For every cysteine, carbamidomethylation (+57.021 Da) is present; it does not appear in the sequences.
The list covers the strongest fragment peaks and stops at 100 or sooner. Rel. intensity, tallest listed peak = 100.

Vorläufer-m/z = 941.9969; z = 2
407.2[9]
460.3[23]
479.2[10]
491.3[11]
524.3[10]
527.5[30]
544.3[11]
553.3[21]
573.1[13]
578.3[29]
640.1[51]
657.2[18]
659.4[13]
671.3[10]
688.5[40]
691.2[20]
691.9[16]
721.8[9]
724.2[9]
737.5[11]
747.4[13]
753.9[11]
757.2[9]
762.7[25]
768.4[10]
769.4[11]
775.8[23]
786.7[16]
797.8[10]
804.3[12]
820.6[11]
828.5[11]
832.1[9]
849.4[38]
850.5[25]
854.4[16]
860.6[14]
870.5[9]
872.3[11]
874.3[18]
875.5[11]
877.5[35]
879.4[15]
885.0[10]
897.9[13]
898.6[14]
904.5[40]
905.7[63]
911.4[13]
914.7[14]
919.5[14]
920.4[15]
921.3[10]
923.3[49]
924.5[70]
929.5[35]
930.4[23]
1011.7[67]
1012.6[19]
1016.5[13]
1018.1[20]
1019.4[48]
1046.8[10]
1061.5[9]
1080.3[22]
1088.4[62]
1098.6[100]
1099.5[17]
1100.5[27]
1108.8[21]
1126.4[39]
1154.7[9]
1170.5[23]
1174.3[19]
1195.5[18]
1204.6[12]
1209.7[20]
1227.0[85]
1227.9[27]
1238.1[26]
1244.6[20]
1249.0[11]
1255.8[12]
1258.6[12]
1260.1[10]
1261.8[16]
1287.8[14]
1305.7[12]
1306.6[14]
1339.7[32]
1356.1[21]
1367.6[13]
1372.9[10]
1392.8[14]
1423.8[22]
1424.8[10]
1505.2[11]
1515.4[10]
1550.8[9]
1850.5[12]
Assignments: 460.3 = y4; 688.5 = y6; 914.7 = y8; 1011.7 = y9; 1098.6 = y10; 1227.0 = y11; 1339.7 = y12; 849.4 = y16++; 544.3 = b6; 657.2 = b7; 872.3 = b9; 1195.5 = b12; 1423.8 = b14; 1209.7 = y11-NH3; 768.4 = b8-NH3; 854.4 = b9-H2O; 1012.6 = y9 M+1; 1099.5 = y10 M+1; 1227.9 = y11 M+1; 1424.8 = b14 M+1
Candidate: DAATNAIQSPLLDIGIDR
Confidence in the match: 99%
Modifications: none
Monoisotopic mass: 1881.9796 Da
Share of listed intensity explained: 28%
Bonds covered: 8 of 17
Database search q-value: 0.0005
Organism: Ceratopteris richardii
Precursor neutral mass: 1881.979 Da

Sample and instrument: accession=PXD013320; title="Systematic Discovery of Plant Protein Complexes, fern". Species sampled: Ceratopteris richardii. Sample conditions: run type: fraction series; material: frond extract; extract: native extract, size exclusion chromatography. Protein cleavage by trypsin. Data acquired on Orbitrap Fusion. Fragments were measured at unit resolution, so match them within 0.5 m/z.